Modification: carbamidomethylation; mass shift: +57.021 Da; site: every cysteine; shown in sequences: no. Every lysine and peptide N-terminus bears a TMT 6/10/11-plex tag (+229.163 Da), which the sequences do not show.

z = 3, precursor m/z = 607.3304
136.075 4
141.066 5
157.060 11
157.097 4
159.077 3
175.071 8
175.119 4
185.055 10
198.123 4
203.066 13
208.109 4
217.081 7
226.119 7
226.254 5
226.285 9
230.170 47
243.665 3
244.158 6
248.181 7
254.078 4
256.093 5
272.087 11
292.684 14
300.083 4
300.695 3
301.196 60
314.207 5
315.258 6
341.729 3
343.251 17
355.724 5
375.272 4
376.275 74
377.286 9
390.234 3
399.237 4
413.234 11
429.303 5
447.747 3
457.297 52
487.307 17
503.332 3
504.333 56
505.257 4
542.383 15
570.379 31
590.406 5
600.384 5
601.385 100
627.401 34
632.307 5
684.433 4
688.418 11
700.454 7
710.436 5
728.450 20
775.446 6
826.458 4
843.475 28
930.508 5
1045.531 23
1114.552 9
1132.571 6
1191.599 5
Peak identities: 376.275 (y(1) +K) | 504.333 (y(2) +Q) | 601.385 (y(3) +P) | 301.196 (y(3)^2) | 688.418 (y(4) +S) | 775.446 (y(5) +S) | 343.251 (b(1) +L) | 457.297 (b(2) +N) | 570.379 (b(3) +L) | 627.401 (b(4) +G) | 728.450 (b(5) +T) | 843.475 (b(6) +D) | 930.508 (b(7) +S) | 1045.531 (b(8) +D) | 1132.571 (b(9) +S) | 487.307 (y(2)-NH3) | 244.158 (y(2)-NH3^2) | 292.684 (y(3)-NH3^2) | 710.436 (b(5)-H2O) | 1114.552 (b(9)-H2O) | 315.258 (a(1)) | 429.303 (a(2)) | 542.383 (a(3)) | 700.454 (a(5)) | 141.066 (int(GT-H2O)) | 157.060 (int(SS-H2O)) | 159.077 (int(GT)) | 175.071 (int(SS)) | 185.055 (int(DS-H2O)) | 198.123 (int(PQ-CO)) | 203.066 (int(DS)) | 217.081 (int(TD)) | 226.119 (int(PQ)) | 230.170 (whole tag)
Proposed peptides: {"LNLGTDSDSSPQK": "99%"}
Chemical formula: C71[13C]8H132N18[15N]2O28
Theoretical neutral mass: 1818.9729 Da
Source protein: Serine/threonine-protein kinase N1 (PKN1, Q16512)
Position in protein: 553-565
Taxon: Homo sapiens
Measured neutral mass: 1818.969 Da

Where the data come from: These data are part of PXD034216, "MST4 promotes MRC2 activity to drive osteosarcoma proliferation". This one is from Homo sapiens. Experimental condition: strain: SaOS-2; material: osteosarcoma cells; tmt mix: MST4 overexpression and empty vector control, three replicates each. Proteins were subjected to digestion with trypsin. Instrument: Orbitrap Fusion; fragmentation: HCD.